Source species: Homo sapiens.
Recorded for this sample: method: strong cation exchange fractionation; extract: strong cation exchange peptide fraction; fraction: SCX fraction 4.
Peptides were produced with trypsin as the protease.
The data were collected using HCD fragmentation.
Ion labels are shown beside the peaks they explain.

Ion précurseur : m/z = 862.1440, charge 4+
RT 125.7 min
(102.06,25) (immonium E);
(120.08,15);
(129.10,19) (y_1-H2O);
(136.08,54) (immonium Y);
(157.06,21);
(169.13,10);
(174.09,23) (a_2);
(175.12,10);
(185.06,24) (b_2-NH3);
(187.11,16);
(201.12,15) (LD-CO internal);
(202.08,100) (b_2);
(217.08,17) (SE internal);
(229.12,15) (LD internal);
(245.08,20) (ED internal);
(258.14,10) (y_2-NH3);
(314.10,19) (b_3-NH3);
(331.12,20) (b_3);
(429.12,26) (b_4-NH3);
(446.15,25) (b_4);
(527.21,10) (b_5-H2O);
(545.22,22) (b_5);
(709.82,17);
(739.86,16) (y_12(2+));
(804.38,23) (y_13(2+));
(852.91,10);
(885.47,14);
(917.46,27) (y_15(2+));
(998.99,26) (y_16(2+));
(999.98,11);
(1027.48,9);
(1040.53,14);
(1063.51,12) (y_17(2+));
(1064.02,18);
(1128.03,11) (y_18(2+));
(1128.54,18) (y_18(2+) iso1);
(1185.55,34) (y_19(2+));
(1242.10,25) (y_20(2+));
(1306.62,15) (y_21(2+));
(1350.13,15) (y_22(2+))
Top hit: SNEDVNSSELDEEYLIELEKNMSDEEKQK picked at isotope +1 (0.90)
Modifications: none
Formula: C142H226N36O61S
Measured neutral mass: 3444.547 Da (M+1 peak)
Order not shown by the fragments: S1-N2, N6-S7, L18-K29